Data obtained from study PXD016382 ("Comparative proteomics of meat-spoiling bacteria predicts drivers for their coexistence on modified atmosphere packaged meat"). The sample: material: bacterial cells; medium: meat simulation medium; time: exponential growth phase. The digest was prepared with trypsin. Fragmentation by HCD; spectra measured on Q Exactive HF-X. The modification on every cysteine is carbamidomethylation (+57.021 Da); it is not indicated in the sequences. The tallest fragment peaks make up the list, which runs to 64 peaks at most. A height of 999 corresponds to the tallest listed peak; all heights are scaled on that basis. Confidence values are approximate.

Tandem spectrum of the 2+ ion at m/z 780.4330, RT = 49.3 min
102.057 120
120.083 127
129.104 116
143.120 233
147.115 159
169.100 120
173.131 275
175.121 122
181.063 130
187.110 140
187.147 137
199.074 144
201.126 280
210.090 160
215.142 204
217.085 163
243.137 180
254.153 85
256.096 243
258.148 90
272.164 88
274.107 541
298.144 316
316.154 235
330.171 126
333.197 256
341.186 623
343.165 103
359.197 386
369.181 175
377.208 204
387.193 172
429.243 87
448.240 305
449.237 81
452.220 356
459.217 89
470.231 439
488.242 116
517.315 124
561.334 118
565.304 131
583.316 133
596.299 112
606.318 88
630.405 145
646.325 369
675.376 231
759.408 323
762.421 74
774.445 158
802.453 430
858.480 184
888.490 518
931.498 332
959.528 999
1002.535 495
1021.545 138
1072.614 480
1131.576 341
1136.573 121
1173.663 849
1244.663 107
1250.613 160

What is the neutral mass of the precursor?
It comes to 1558.851 Da, via (m/z − 1.00728) × 2.

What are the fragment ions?
147.115 = y1 +K, 377.208 = y3 +TE, 561.334 = y5 +LA, 675.376 = y6 +N, 774.445 = y7 +V, 888.490 = y8 +N, 959.528 = y9 +A, 1072.614 = y10 +L, 1173.663 = y11 +T, 217.085 = b2 +ES, 274.107 = b3 +G, 387.193 = b4 +I, 488.242 = b5 +T, 129.104 = y1-18, 258.148 = y2-18, 359.197 = y3-18, 199.074 = b2-18, 256.096 = b3-18, 369.181 = b4-18, 470.231 = b5-18, 583.316 = b6-18, 102.057 = a1, 187.147 = int. IT-28, 215.142 = int. IT, 254.153 = int. GIT-18, 272.164 = int. GIT

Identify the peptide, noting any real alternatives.
- ESGITLANVNLATEK | good, 90%
Looks chimeric with: VSELEAEGDIATGIR (2+, m/z 780.41): 175.121 = y1, 187.110 = b2, 316.154 = b3, 429.243 = b4, 517.315 = y5, 630.405 = y6, 802.453 = y8, 931.498 = y9, 1002.535 = y10, 1131.576 = y11, 1244.663 = y12